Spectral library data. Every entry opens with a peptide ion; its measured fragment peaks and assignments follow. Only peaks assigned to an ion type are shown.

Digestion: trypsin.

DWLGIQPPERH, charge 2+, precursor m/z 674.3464
- 86.09 [499] "Imm-L/I"
- 110.07 [999] "Imm-H"
- 274.12 [641] "a2"
- 284.10 [280] "b2-H2O"
- 302.11 [459] "b2"
- 312.18 [210] "y2"
- 415.20 [211] "b3"
- 472.22 [210] "b4"
- 480.26 [570] "internal PPER"
- 635.32 [936] "y5"
- 763.39 [284] "y6"
- 933.50 [421] "y8"
Assignment confidence: very strong

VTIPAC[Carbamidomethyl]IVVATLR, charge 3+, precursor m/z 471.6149
- 133.04 [257] "Imm-C(cam)"
- 141.10 [163] "internal PA-CO"
- 158.09 [48] "y1-NH3"
- 169.10 [201] "internal PA"
- 173.13 [145] "a2"
- 175.12 [290] "y1"
- 183.11 [130] "b2-H2O"
- 186.12 [95] "y3-H2O²⁺"
- 201.12 [185] "b2"
- 246.13 [65] "internal C[Carbamidomethyl]I-CO"
- 271.18 [82] "y2-NH3"
- 274.12 [47] "internal C[Carbamidomethyl]I"
- 288.20 [53] "y2"
- 296.20 [126] "b3-H2O"
- 329.13 [368] "internal PAC[Carbamidomethyl]"
- 372.22 [69] "y3-NH3"
- 389.25 [194] "y3"
- 442.21 [211] "internal IPAC[Carbamidomethyl]"
- 442.28 [64] "y4-H2O"
- 443.26 [51] "y4-NH3"
- 460.29 [662] "y4"
- 541.28 [148] "internal PAC[Carbamidomethyl]IV"
- 559.36 [999] "y5"
- 624.32 [157] "b6-H2O"
- 642.33 [95] "b6"
- 658.42 [455] "y6"
- 737.40 [51] "b7-H2O"
- 771.51 [140] "y7"
- 931.54 [94] "y8"
- 1002.58 [89] "y9"
Assignment confidence: very strong

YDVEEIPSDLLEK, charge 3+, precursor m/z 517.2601
- 129.10 [273] "y1-H2O"
- 130.09 [186] "y1-NH3"
- 136.08 [646] "Imm-Y"
- 147.11 [289] "y1"
- 185.09 [106] "internal PS"
- 187.11 [205] "internal DV-CO"
- 201.12 [232] "internal VE-CO"
- 215.10 [162] "internal DV"
- 229.12 [466] "internal VE"
- 241.08 [139] "internal EE-H2O"
- 251.10 [122] "a2"
- 258.15 [198] "y2-H2O"
- 259.09 [326] "internal EE"
- 276.16 [205] "y2"
- 279.10 [590] "b2"
- 282.11 [115] "internal PSD-H2O"
- 300.12 [476] "internal PSD"
- 316.15 [189] "internal SDL"
- 344.15 [112] "internal DVE"
- 358.16 [325] "internal VEE"
- 378.17 [208] "b3"
- 389.24 [199] "y3"
- 413.20 [395] "internal IPSD"
- 473.19 [146] "internal DVEE"
- 502.32 [216] "y4"
- 507.21 [231] "b4"
- 526.29 [172] "internal PSDLL"
- 617.35 [159] "y5"
- 636.25 [182] "b5"
- 655.33 [116] "internal PSDLLE"
- 704.38 [620] "y6"
- 783.43 [126] "y7-H2O"
- 801.44 [999] "y7"
Assignment confidence: very strong

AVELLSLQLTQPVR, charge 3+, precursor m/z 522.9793
- 143.12 [794] "a2"
- 171.11 [471] "b2"
- 173.13 [142] "internal LS-CO"
- 175.12 [207] "y1"
- 183.11 [59] "internal LS-H2O"
- 197.13 [56] "internal PV"
- 201.12 [999] "internal LS"
- 215.14 [229] "internal LT"
- 230.12 [45] "internal TQ"
- 242.15 [92] "internal LQ"
- 243.13 [136] "internal EL"
- 300.15 [186] "b3"
- 325.19 [45] "internal QPV"
- 329.18 [60] "internal SLQ"
- 354.21 [165] "y3-NH3"
- 371.24 [631] "y3"
- 413.24 [135] "b4"
- 442.26 [43] "internal LSLQ"
- 482.27 [121] "y4-NH3"
- 499.30 [237] "y4"
- 595.35 [111] "b6-H2O"
- 600.35 [619] "y5"
- 695.42 [51] "y6-H2O"
- 713.43 [544] "y6"
- 841.49 [254] "y7"
- 1041.61 [131] "y9"
Assignment confidence: very strong